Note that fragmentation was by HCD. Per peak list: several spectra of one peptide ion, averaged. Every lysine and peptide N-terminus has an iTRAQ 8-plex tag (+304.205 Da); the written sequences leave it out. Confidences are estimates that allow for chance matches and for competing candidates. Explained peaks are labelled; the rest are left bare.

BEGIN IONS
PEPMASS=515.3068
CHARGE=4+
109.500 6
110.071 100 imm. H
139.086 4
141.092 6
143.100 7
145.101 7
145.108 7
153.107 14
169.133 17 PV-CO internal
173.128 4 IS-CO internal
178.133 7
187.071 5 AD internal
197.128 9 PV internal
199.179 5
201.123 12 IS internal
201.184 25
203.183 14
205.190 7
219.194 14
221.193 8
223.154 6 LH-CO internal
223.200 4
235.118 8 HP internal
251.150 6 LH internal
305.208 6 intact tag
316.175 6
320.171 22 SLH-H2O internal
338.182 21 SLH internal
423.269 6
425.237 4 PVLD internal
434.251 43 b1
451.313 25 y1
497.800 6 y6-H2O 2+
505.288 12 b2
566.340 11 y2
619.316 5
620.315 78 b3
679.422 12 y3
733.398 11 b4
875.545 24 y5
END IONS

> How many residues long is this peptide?
Its length is 13 residues.

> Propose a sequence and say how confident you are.
EADLISLHPVLDK
Confidence: 99%

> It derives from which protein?
Glycerate dehydrogenase HPR, peroxisomal (HPR, Q9C9W5), residues 236 to 248.

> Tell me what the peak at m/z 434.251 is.
m/z 434.251 is identified as b1, representing the first residue (E), charge 1+.

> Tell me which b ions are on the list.
b1, b2, b3 and b4.

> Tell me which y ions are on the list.
y1, y2, y3 and y5.